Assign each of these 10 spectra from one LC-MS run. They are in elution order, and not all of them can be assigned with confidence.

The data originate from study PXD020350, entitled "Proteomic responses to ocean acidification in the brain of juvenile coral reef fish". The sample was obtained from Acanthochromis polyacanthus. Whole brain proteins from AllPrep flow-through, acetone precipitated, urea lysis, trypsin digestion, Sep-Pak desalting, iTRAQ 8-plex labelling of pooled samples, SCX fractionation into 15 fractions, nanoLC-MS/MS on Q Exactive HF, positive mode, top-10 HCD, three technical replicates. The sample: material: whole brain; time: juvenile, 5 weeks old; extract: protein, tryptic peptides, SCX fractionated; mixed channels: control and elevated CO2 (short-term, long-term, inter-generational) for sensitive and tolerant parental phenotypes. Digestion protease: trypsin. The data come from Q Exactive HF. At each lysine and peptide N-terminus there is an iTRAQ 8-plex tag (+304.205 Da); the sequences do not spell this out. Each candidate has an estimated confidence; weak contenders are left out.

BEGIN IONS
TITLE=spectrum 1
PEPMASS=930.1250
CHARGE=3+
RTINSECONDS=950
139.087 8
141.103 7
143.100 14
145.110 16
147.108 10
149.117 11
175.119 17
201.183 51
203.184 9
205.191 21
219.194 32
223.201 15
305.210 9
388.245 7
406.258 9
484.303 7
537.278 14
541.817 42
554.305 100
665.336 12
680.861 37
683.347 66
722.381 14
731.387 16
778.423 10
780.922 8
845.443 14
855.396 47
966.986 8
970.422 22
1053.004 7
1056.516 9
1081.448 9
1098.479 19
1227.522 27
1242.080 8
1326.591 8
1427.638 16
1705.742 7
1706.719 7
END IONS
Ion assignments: 175.119 -> y1 +R, 554.305 -> y5, 683.347 -> y6 +E, 855.396 -> y8 +GD, 970.422 -> y9 +D, 1098.479 -> y10 +Q, 1227.522 -> y11 +E, 1326.591 -> y12 +V, 1427.638 -> y13 +T, 1705.742 -> y15 +YD, 406.258 -> b1 +T, 484.303 -> b3^2+ +KE, 541.817 -> b4^2+ +D, 680.861 -> b6^2+ +YD, 731.387 -> b7^2+ +T, 780.922 -> b8^2+ +V, 845.443 -> b9^2+ +E, 966.986 -> b11^2+ +QD, 1053.004 -> b13^2+ +GD, 537.278 -> y5-17, 665.336 -> y6-18, 1081.448 -> y10-17, 722.381 -> b7-18^2+, 305.210 -> intact tag
Interpretation: TKEDYDTVEQDGDEPGPQR with an M+1 precursor (confidence 0.99)
Matched intensity: 70% | Organism: Acanthochromis polyacanthus | Neutral mass: 2787.353 Da (M+1 peak) | Residues the ladder does not order: K2-E3, Y5-D6, G12-D13, P15-Q18

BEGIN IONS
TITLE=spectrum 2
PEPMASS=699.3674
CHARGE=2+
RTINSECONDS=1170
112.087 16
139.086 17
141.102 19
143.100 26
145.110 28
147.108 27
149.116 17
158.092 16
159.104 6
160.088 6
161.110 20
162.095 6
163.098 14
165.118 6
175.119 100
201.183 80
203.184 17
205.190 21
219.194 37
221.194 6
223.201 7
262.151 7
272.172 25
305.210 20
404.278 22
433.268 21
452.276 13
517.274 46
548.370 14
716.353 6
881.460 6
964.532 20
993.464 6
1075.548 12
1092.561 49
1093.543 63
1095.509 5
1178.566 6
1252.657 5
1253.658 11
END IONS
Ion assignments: 175.119 -> y1 +R, 993.464 -> y8, 404.278 -> b1 +V, 964.532 -> b6, 158.092 -> y1-17, 112.087 -> imm R-17, 305.210 -> intact tag
Interpretation: VVFQADEER with an M+1 precursor (confidence 0.35); else FNTVDAGVDR (confidence 0.20)
Different peptides fit this precursor.
Neutral mass: 1396.720 Da (M+1 peak)

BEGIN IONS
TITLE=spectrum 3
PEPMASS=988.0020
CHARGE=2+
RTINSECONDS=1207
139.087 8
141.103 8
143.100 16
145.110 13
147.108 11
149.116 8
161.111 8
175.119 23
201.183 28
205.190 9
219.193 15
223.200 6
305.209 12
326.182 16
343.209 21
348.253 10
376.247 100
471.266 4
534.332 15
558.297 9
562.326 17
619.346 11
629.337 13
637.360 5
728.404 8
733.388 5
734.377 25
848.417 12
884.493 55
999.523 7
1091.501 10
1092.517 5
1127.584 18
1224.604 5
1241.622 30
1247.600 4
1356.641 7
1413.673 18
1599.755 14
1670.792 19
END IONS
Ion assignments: 175.119 -> y1 +R, 343.209 -> y3 +PA, 471.266 -> y4 +Q, 558.297 -> y5 +S, 629.337 -> y6 +A, 728.404 -> y7 +V, 884.493 -> y9 +GV, 999.523 -> y10 +D, 1127.584 -> y11 +Q, 1241.622 -> y12 +N, 1356.641 -> y13 +N(deam), 1413.673 -> y14 +G, 1599.755 -> y15 +W, 376.247 -> b1 +A, 562.326 -> b2 +W, 619.346 -> b3 +G, 734.377 -> b4 +N(deam), 848.417 -> b5 +N, 1091.501 -> b7 +QD, 1247.600 -> b9 +GV, 326.182 -> y3-17, 1224.604 -> y12-17, 348.253 -> a1, 534.332 -> a2
Interpretation: AWGN(deam)NQDGVVASQPAR (confidence 0.98)
Matched intensity: 72% | Organism: Acanthochromis polyacanthus | Neutral mass: 1973.989 Da | Residues the ladder does not order: G8-V9, P14-A15

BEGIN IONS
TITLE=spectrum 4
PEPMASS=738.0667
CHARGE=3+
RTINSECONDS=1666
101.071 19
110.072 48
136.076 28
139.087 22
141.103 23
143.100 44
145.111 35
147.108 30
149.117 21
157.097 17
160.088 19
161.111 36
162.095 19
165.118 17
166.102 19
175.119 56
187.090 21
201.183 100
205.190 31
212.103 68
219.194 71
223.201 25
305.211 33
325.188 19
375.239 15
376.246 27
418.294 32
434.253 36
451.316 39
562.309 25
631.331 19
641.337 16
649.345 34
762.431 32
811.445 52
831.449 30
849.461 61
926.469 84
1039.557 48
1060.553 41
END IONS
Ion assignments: 175.119 -> y1 +R, 375.239 -> y3 +IS, 641.337 -> y5 +HE, 811.445 -> y7 +GL, 926.469 -> y8 +N(deam), 1039.557 -> y9 +L, 434.253 -> b1 +E, 562.309 -> b2 +Q, 649.345 -> b3 +S, 762.431 -> b4 +L, 849.461 -> b5 +S, 1060.553 -> b7 +PN, 631.331 -> b3-18, 831.449 -> b5-18, 212.103 -> int(PN), 325.188 -> int(PNI), 101.071 -> imm Q, 110.072 -> imm H, 305.211 -> intact tag
Interpretation: EQSLSPNILN(deam)GLHEISR (confidence 0.99)
Matched intensity: 52% | Organism: Acanthochromis polyacanthus | Neutral mass: 2211.178 Da | Residues the ladder does not order: P6-N7, G11-L12, H13-E14, I15-S16

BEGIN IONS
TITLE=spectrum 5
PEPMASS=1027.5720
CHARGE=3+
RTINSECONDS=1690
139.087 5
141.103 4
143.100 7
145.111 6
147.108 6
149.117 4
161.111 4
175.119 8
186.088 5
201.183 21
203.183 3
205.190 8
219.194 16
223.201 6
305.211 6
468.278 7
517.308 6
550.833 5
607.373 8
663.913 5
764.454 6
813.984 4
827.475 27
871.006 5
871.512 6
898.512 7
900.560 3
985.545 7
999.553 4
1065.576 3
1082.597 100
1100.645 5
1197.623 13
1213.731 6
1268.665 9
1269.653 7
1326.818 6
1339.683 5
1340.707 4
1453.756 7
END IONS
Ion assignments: 175.119 -> y1 +R, 517.308 -> y4 +QLT, 827.475 -> y7 +PNV, 898.512 -> y8 +A, 985.545 -> y9 +S, 1082.597 -> y10 +P, 1197.623 -> y11 +D, 1268.665 -> y12 +A, 1339.683 -> y13 +A, 1453.756 -> y14 +N, 468.278 -> b1 +Y, 900.560 -> b2 +K, 1100.645 -> b4 +EA, 550.833 -> b4^2+, 1213.731 -> b5 +L, 607.373 -> b5^2+, 1326.818 -> b6 +L, 663.913 -> b6^2+, 764.454 -> b9^2+ +GSG, 813.984 -> b10^2+ +V, 871.006 -> b11^2+ +N, 999.553 -> b14^2+ +AAD, 1065.576 -> y10-17, 186.088 -> int(NA), 305.211 -> intact tag, 871.512 -> b11^2+ isotope
Interpretation: YKEALLGSGVNAADPSAPNVQLTR with an M+1 precursor (confidence 0.99)
Matched intensity: 73% | Organism: Acanthochromis polyacanthus | Neutral mass: 3079.694 Da (M+1 peak) | Residues the ladder does not order: E3-A4, G7-G9, P18-V20, Q21-T23

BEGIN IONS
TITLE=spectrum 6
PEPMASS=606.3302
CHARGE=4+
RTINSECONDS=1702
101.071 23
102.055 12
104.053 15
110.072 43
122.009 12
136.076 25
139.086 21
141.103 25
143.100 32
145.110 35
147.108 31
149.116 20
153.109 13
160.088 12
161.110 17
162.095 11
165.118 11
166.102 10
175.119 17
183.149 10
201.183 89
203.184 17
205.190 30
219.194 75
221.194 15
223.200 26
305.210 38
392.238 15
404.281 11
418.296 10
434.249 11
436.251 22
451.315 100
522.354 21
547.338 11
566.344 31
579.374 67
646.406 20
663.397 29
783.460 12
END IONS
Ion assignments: 451.315 -> y1 +K, 566.344 -> y2 +D, 663.397 -> y3 +P, 392.238 -> b1 +S, 434.249 -> b5^2+, 102.055 -> imm E, 136.076 -> imm Y, 305.210 -> intact tag
Interpretation: SVGYRPDFVGFEVPDK with an M+2 precursor (confidence 0.65)
Neutral mass: 2421.292 Da (M+2 peak)

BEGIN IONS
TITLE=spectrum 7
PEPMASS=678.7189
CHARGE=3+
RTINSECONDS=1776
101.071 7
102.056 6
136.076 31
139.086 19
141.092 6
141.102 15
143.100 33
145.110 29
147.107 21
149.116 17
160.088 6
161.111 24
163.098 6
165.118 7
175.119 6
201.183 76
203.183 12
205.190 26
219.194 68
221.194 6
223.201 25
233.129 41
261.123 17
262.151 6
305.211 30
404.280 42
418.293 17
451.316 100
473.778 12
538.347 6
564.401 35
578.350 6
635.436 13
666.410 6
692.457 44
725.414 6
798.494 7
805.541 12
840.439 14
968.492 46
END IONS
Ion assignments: 451.316 -> y1 +K, 564.401 -> y2 +I, 635.436 -> y3 +A, 692.457 -> y4 +G, 805.541 -> y5 +I, 404.280 -> b1 +V, 725.414 -> b4 +SSF, 840.439 -> b5 +D, 968.492 -> b6 +Q, 101.071 -> imm Q, 136.076 -> imm Y, 305.211 -> intact tag
Interpretation: VSSFDQPYIGAIK with an M+1 precursor (confidence 0.99)
Matched intensity: 42% | Neutral mass: 2033.135 Da (M+1 peak) | Residues the ladder does not order: S2-F4, P7-Y8

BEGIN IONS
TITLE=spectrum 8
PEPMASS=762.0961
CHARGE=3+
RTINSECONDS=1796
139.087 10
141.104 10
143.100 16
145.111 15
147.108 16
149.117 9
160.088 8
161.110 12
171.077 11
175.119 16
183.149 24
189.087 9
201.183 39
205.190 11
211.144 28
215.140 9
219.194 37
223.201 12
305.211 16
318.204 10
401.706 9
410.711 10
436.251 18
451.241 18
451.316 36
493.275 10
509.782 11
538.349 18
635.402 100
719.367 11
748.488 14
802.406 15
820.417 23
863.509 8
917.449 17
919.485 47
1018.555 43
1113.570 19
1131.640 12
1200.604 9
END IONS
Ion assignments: 451.316 -> y1 +K, 538.349 -> y2 +S, 635.402 -> y3 +P, 318.204 -> y3^2+, 748.488 -> y4 +L, 863.509 -> y5 +D, 436.251 -> b1 +M, 493.275 -> b2 +G, 719.367 -> b4 +PE, 820.417 -> b5 +T, 919.485 -> b6 +V, 1018.555 -> b7 +V, 1131.640 -> b8 +L, 802.406 -> b5-18, 171.077 -> int(TS-18), 183.149 -> int(LP-28), 189.087 -> int(TS), 211.144 -> int(LP), 215.140 -> int(LT), 305.211 -> intact tag
Interpretation: MGPETVVLTSTDLPSK with an M+1 precursor (confidence 0.99)
Matched intensity: 61% | Organism: Acanthochromis polyacanthus | Neutral mass: 2283.266 Da (M+1 peak) | Residues the ladder does not order: P3-E4, T9-T11

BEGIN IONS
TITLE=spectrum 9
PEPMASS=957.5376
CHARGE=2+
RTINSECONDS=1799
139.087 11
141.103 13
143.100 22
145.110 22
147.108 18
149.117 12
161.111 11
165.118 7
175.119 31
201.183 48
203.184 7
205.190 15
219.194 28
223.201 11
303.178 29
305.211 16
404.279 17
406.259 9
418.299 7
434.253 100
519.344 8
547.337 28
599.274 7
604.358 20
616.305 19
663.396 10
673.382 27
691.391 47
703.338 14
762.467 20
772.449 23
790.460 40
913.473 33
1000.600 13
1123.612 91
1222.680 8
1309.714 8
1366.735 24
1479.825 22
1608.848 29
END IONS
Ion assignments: 175.119 -> y1 +R, 303.178 -> y2 +Q, 616.305 -> y5 +PSE, 703.338 -> y6 +S, 913.473 -> y8 +PL, 1123.612 -> y10 +PL, 1222.680 -> y11 +V, 1309.714 -> y12 +S, 1366.735 -> y13 +G, 1479.825 -> y14 +L, 434.253 -> b1 +E, 547.337 -> b2 +L, 604.358 -> b3 +G, 691.391 -> b4 +S, 790.460 -> b5 +V, 1000.600 -> b7 +PL, 599.274 -> y5-17, 673.382 -> b4-18, 772.449 -> b5-18, 406.259 -> a1, 519.344 -> a2, 663.396 -> a4, 762.467 -> a5, 305.211 -> intact tag
Interpretation: ELGSVPLPLSPSEQR with an M+1 precursor (confidence 0.99)
Matched intensity: 70% | Neutral mass: 1913.061 Da (M+1 peak) | Residues the ladder does not order: P6-L7, P8-L9, P11-E13

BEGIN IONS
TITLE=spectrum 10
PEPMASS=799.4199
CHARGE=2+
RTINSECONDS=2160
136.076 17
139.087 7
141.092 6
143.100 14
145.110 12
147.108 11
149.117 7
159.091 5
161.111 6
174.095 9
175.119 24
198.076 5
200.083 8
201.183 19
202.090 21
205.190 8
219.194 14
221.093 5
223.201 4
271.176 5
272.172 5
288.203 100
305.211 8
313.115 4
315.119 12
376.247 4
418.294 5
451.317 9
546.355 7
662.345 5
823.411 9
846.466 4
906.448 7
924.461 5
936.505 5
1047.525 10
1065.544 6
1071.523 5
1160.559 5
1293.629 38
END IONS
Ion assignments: 175.119 -> y1 +R, 288.203 -> y2 +I, 823.411 -> y6, 936.505 -> y7 +L, 1065.544 -> y8 +E, 662.345 -> b3 +PME, 846.466 -> b5 +LA, 271.176 -> y2-17, 1047.525 -> y8-18, 136.076 -> imm Y, 159.091 -> imm W, 305.211 -> intact tag
Interpretation: PMELAYWDIR (confidence 0.99)
Matched intensity: 43% | Organism: Acanthochromis polyacanthus | Neutral mass: 1596.825 Da | Residues the ladder does not order: P1-M2, Y6-D8